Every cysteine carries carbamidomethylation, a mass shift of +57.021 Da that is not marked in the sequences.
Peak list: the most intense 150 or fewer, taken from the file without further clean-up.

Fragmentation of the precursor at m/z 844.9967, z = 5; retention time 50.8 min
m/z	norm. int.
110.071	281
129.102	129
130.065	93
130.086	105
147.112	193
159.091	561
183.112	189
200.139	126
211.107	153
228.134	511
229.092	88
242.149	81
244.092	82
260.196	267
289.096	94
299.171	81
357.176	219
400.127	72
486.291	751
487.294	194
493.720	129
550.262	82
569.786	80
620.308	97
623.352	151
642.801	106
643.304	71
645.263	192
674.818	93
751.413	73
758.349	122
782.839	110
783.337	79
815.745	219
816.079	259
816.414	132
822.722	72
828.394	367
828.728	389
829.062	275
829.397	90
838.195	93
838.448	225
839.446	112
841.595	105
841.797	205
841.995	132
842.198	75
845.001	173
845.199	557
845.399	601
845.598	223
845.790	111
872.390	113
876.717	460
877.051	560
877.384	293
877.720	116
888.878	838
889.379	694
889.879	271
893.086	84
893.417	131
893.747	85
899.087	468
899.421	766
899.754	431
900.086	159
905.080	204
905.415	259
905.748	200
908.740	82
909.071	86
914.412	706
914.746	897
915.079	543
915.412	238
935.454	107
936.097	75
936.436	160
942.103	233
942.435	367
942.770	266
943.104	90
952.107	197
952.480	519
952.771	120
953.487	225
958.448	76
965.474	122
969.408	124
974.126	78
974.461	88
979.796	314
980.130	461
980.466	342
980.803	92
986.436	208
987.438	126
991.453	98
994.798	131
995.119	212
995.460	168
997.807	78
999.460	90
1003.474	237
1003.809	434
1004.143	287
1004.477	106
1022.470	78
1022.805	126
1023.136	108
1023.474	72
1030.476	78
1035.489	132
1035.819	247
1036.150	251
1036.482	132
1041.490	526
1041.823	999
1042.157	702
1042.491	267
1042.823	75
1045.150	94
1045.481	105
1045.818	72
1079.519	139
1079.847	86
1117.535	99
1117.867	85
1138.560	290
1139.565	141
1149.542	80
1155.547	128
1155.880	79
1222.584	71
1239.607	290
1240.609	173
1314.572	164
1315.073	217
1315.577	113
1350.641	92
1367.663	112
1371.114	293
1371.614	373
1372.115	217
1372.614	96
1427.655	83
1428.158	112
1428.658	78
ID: LNECQLNNLNALEPDHRVESEGGLIQTWNSQHPELK plus a calcium ion in place of two protons (+37.947 Da), site not determined
Estimated confidence: high, 90%
Measured neutral mass: 4219.947 Da
What each peak is: 110.071 immonium H, 129.102 y1-18, 130.086 y1-17, 147.112 y1, 159.091 immonium W, 200.139 a2, 211.107 b2-17, 228.134 b2, 229.092 internal-NN, 242.149 internal-QL, 244.092 internal-NE, 260.196 y2, 289.096 internal-CQ, 299.171 internal-LNA, 357.176 b3, 486.291 y4, 487.294 y4 M+1, 569.786 y9^2+, 620.308 y10^2+, 623.352 y5, 645.263 b5, 751.413 y6, 758.349 b6, 815.745 y21^3+, 816.079 y21^3+ M+1, 816.414 y21^3+ M+2, 841.595 p-17^5+, 841.797 p-17^5+ M+1, 841.995 p-17^5+ M+2, 842.198 p-17^5+ M+3, 845.001 p^5+, 845.199 p^5+ M+1, 845.399 p^5+ M+2, 845.598 p^5+ M+3, 872.390 b7, 876.717 b23^3+, 877.051 b23^3+ M+1, 877.384 b23^3+ M+2, 877.720 b23^3+ M+3, 914.412 b24^3+, 914.746 b24^3+ M+1, 915.079 b24^3+ M+2, 915.412 b24^3+ M+3, 935.454 y8-17, 942.103 y24^3+, 942.435 y24^3+ M+1, 942.770 y24^3+ M+2, 943.104 y24^3+ M+3, 952.107 b25^3+, 952.480 y8, 953.487 y8 M+1, 969.408 b8-17, 979.796 y25^3+, 980.130 y25^3+ M+1, 980.466 y25^3+ M+2, 980.803 y25^3+ M+3, 986.436 b8, 987.438 b8 M+1, 994.798 b26^3+, 1003.474 y26^3+, 1003.809 y26^3+ M+1, 1004.143 y26^3+ M+2, 1004.477 y26^3+ M+3, 1041.490 y27^3+, 1041.823 y27^3+ M+1, 1042.157 y27^3+ M+2, 1042.491 y27^3+ M+3, 1138.560 y9, 1139.565 y9 M+1, 1222.584 y10-17, 1239.607 y10, 1240.609 y10 M+1, 1314.572 b23^2+, 1315.073 b23^2+ M+1, 1315.577 b23^2+ M+2, 1350.641 y11-17, 1367.663 y11, 1371.114 b24^2+, 1371.614 b24^2+ M+1, 1372.115 b24^2+ M+2, 1372.614 b24^2+ M+3, 1427.655 b25^2+, 1428.158 b25^2+ M+1, 1428.658 b25^2+ M+2

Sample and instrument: Protease used: trypsin. Instrument: Orbitrap Exploris 480; fragmentation: HCD.